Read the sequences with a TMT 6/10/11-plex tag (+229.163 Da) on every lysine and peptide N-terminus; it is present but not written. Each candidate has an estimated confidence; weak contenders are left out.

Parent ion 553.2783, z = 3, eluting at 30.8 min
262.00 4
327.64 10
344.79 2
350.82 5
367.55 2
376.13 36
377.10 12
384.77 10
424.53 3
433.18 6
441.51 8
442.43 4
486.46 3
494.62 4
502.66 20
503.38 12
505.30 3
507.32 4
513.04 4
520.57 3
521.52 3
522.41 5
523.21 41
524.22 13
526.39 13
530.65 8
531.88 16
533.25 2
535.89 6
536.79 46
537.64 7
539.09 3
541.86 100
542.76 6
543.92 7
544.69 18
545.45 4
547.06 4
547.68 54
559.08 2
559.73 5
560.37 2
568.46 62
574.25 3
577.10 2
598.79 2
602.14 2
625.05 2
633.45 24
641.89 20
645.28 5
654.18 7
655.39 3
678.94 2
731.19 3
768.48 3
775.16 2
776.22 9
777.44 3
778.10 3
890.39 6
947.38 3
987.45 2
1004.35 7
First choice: QTWMNNMM[Oxidation]K
Est. probability: 99%
Molecular formula: C65[13C]8H118N16[15N]2O19S3
Calculated monoisotopic mass: 1656.8192 Da
Precursor mass error: -3.7 ppm
Explained intensity: 37%
Cleavages seen: 6 of 8
Source protein: DNA topoisomerase 2-beta (TOP2B, Q02880)
Protein's organism: Homo sapiens
Stretches of unproven order: Q1-W3
Annotated peaks:
b7++	568.46
y2	523.21
y1	376.13
b8++ or y8-H2O++	641.89
b6++	502.66
y2 13C	524.22
y1 13C	377.10
y3++	327.64
y4++	384.77
b4	776.22
y3	654.18
b6	1004.35
b5	890.39
b3	645.28

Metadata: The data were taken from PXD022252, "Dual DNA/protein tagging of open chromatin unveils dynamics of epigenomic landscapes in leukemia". The specimen is from Homo sapiens. Conditions of this sample: material: nuclear lysate; extract: streptavidin enrichment of biotin-tagged chromatin proteins. The proteins had been digested by trypsin. Setup: LTQ Orbitrap, CID. MS2 resolution: low (0.5 m/z tolerance).